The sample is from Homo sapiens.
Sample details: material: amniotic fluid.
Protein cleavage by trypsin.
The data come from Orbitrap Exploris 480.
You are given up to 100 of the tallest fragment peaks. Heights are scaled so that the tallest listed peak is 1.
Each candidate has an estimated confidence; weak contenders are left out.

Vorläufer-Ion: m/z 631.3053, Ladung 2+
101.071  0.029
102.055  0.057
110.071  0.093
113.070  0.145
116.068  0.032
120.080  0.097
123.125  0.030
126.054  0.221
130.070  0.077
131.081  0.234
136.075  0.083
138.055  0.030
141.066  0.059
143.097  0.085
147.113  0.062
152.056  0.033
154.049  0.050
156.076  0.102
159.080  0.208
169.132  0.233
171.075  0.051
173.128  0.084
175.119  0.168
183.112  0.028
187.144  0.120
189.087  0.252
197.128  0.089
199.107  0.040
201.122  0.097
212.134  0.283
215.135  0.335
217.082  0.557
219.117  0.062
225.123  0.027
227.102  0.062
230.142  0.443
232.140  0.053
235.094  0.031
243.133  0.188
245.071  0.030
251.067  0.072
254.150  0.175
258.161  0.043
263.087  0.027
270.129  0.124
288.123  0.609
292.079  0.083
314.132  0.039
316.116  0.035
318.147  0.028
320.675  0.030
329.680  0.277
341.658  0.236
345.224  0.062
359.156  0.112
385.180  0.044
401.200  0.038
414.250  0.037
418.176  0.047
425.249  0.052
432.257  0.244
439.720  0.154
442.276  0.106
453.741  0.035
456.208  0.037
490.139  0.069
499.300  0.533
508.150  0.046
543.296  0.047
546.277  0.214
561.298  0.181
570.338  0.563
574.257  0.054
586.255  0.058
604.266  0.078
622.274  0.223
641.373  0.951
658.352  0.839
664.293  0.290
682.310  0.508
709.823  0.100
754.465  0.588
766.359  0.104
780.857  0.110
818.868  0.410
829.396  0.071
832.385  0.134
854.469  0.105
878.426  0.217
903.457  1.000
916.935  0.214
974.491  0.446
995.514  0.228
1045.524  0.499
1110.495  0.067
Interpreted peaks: {"175.119": "y1", "345.224": "y3", "442.276": "y4", "499.300": "y5", "570.338": "y6", "641.373": "y7", "754.465": "y8", "903.457": "y9", "974.491": "y10", "1045.524": "y11", "217.082": "b2", "288.123": "b3", "359.156": "b4", "508.150": "b5", "425.249": "y4-NH3", "490.139": "b5-H2O", "189.087": "a2", "292.079": "int. AAC(+45.99)", "102.055": "Imm-E"}
Shortlist:
1) SEAAC(+45.99)LAAGPGIR | 0.99
Modifications: methylthio (MMTS) blocking on C5; Chemical formula: C51H88N16O17S2; Protein match: Attractin (ATRN, O75882); Species: Homo sapiens; Observed mass: 1260.596 Da; Order not shown by the fragments: S1-E2, G11-I12